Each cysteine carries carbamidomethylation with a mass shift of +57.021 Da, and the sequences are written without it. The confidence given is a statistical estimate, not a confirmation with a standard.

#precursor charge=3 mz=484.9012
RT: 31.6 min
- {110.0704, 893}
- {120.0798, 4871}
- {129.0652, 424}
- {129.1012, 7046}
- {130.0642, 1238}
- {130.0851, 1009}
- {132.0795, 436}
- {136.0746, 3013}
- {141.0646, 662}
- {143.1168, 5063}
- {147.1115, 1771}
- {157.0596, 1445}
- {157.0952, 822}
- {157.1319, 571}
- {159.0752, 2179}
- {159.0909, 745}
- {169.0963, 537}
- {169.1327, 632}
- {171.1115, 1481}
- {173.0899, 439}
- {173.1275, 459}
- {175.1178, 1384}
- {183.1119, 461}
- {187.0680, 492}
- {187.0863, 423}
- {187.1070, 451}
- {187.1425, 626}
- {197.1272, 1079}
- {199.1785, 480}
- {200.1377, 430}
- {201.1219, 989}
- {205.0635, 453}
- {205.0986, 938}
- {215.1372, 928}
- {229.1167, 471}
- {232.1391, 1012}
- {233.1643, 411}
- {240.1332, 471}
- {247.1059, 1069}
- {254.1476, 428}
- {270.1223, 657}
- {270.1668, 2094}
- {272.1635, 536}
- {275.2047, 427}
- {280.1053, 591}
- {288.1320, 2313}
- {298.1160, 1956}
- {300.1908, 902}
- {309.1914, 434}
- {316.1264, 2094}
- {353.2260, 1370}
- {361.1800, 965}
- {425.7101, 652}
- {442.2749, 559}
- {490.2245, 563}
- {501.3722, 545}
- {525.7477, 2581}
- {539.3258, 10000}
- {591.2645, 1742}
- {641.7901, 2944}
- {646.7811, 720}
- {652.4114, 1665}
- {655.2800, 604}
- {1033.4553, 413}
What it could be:
#1 GLTMAEAFRDEGR [99%]
Elemental formula: C60H97N19O21S
Mass error: -0.6 ppm
Explained intensity: 28%
Cleavages seen: 8 of 12
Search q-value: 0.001
Precursor neutral mass: 1451.682 Da
Peptide ends: one end was not made by the enzyme
Stretches of unproven order: G1-L2, A7-D10
Marked peaks: y1 175.1178, y2 232.1391, y3 361.1800, y7 2+ 425.7101, y8 2+ 490.2245, y9 2+ 525.7477, y10 2+ 591.2645, y11 2+ 641.7901, b2 171.1115, y9-NH3 1033.4553, b3-H2O 254.1476, a2 143.1168, F immonium 120.0798

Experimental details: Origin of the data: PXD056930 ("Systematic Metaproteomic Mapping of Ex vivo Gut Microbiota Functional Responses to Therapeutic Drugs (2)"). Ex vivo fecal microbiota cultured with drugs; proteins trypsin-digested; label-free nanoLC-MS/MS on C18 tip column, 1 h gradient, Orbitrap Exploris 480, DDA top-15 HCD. Conditions of this sample: organism: human gut metagenome; material: feces (ex vivo cultured gut microbiota). The peptides result from digestion with trypsin. Instrument: Orbitrap Exploris 480, HCD.